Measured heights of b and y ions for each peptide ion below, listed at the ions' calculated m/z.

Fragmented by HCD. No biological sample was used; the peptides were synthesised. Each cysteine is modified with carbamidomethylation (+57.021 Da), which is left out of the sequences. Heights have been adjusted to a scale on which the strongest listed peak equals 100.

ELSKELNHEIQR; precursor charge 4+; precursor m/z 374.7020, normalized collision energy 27
-----
	418.558	100 = y10+++
	545.304	87 = y4
	398.707	80 = y6++
	519.770	79 = y8++
	416.262	77 = y3
	341.685	60 = y5++
	455.249	43 = y7++
	175.119	39 = y1
	303.178	36 = y2
	389.547	24 = y9+++
	682.363	24 = y5
	456.253	13 = y11+++
	583.817	12 = y9++
	627.333	12 = y10++
	243.134	10 = b2
	796.406	10 = y6
-----

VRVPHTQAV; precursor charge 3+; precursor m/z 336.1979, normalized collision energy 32
-----
	295.182	100 = b5++
	345.706	87 = b6++
	589.357	61 = b5
	118.086	47 = y1
	409.735	36 = b7++
	355.245	36 = b3
	452.298	30 = b4
	256.177	28 = b2
	690.405	14 = b6
	445.254	9 = b8++
	189.123	5 = y2
-----

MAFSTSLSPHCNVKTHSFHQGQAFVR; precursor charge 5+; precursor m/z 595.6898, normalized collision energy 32
-----
	717.354	100 = y18+++
	203.085	55 = b2
	677.373	50 = y6
	685.003	47 = y17+++
	746.364	42 = y19+++
	813.070	38 = y21+++
	805.432	35 = y7
	175.119	34 = y1
	958.471	31 = y16++
	657.329	25 = y11++
	639.316	25 = y16+++
	620.352	24 = y5
	846.752	23 = y22+++
	875.763	23 = y23+++
	878.456	18 = y15++
	1075.527	18 = y18++
	784.059	18 = y20+++
	707.852	17 = y12++
	942.490	16 = y8
	471.749	12 = y8++
	545.283	10 = y9++
	350.153	10 = b3
	492.293	10 = y4
	588.799	10 = y10++
	514.936	9 = y13+++
-----

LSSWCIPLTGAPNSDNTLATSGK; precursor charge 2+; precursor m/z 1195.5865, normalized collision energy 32
-----
	1643.823	100 = y17
	1204.580	79 = y12
	1332.639	31 = y14
	463.251	27 = y5
	791.426	23 = y8
	1433.687	22 = y15
	634.265	22 = b5
	392.214	21 = y4
	291.166	16 = y3
	474.235	14 = b4
	576.335	14 = y6
	822.415	11 = y17++
	1275.618	11 = y13
	747.349	10 = b6
	1186.593	10 = b11
	204.134	9 = y2
	993.485	9 = y10
	677.383	9 = y7
	906.453	6 = y9
	1546.771	6 = y16
	288.155	6 = b3
	201.123	6 = b2
	717.347	5 = y15++
	602.794	4 = y12++
	1756.908	3 = y18
	844.402	3 = b7
	147.113	3 = y1
	1107.528	3 = y11
	957.486	2 = b8
-----

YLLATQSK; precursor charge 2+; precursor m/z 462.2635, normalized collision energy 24
-----
	647.372	100 = y6
	277.155	41 = b2
	534.288	30 = y5
	463.251	10 = y4
	760.456	10 = y7
	390.239	5 = b3
	147.113	5 = y1
	324.190	3 = y6++
	234.145	3 = y2
	362.203	3 = y3
	380.732	1 = y7++
-----

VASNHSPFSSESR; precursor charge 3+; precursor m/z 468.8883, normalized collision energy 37
-----
	809.379	100 = y7
	262.151	47 = y2
	565.258	46 = y5
	896.411	43 = y8
	478.226	20 = y4
	712.326	18 = y6
	171.113	16 = b2
	175.119	13 = y1
	391.194	7 = y3
	1033.470	6 = y9
	596.279	5 = b6
	653.295	4 = y12++
	517.239	4 = y9++
	405.193	3 = y7++
	509.247	2 = b5
	255.127	2 = b5++
	258.145	1 = b3
	617.776	1 = y11++
	574.260	1 = y10++
	840.400	1 = b8
	1147.513	1 = y10
-----

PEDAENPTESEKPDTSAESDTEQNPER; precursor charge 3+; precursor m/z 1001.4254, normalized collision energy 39
-----
	342.130	100 = b3
	227.103	57 = b2
	873.406	55 = y7
	1075.465	49 = y9
	1675.704	47 = y15
	413.167	43 = b4
	542.209	40 = b5
	401.214	36 = y3
	175.119	31 = y1
	643.316	29 = y5
	1463.625	28 = y13
	1204.508	22 = y10
	1362.577	19 = y12
	772.358	14 = y6
	1275.545	14 = y11
-----

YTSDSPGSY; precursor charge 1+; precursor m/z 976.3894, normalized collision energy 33
-----
	423.187	100 = y4
	269.113	22 = y2
	510.219	11 = y5
	265.118	10 = b2
	182.081	9 = y1
	326.135	9 = y3
	554.209	4 = b5
	467.177	4 = b4
	352.150	2 = b3
	795.316	1 = b8
	708.284	1 = b7
	651.262	1 = b6
	712.278	1 = y7
	625.246	1 = y6
	813.326	1 = y8
-----

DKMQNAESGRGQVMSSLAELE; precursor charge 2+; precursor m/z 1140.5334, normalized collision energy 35
-----
	244.129	100 = b2
	375.170	88 = b3
	701.331	84 = b13++
	148.060	80 = y1
	261.145	76 = y2
	1010.465	75 = b19++
	810.367	64 = b15++
	945.943	62 = b18++
	853.883	61 = b16++
	503.228	50 = b4
	766.851	40 = b14++
	910.425	36 = b17++
	688.308	35 = b6
	651.796	26 = b12++
	661.340	22 = y6
-----

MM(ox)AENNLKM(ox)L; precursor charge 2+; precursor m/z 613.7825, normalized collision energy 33
-----
	279.083	100 = b2
	279.137	85 = y2
	948.482	84 = y8
	407.232	78 = y3
	350.120	39 = b3
	820.333	30 = b7
	748.402	24 = y6
	877.445	22 = y7
	1095.517	21 = y9
	520.316	20 = y4
	707.249	17 = b6
	634.359	15 = y5
	479.163	15 = b4
	132.102	13 = y1
	593.206	10 = b5
-----

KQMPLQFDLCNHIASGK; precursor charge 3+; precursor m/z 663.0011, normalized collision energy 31
-----
	800.401	100 = y14++
	362.203	64 = y4
	865.921	56 = y15++
	726.389	53 = y7
	726.397	53 = b6
	388.201	51 = b3
	886.420	48 = y8
	291.166	42 = y3
	1261.599	41 = y11
	1261.607	41 = b10
	1114.531	40 = y10
	598.338	36 = b5
	988.492	34 = b8
	999.504	32 = y9
	500.256	32 = y9++
	475.287	31 = y5
	204.134	26 = y2
	612.346	22 = y6
	756.858	19 = b12++
	147.113	18 = y1
	631.303	16 = y11++
	631.307	16 = b10++
	695.333	15 = y12++
	751.875	15 = y13++
	920.945	15 = b16++
	485.254	12 = b4
	557.769	12 = y10++
	363.698	12 = y7++
	363.702	12 = b6++
	929.951	11 = y16++
	443.714	11 = y8++
	257.161	11 = b2
	1101.576	9 = b9
	813.400	9 = b13++
	848.919	5 = b14++
	1502.742	4 = y13
	306.677	4 = y6++
	1389.658	3 = y12
	299.673	3 = b5++
	494.750	3 = b8++
-----

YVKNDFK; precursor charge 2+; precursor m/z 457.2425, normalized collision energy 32
-----
	651.346	100 = y5
	294.181	71 = y2
	147.113	54 = y1
	523.251	35 = y4
	750.414	28 = y6
	620.304	21 = b5
	263.139	18 = b2
	409.208	6 = y3
	375.711	4 = y6++
-----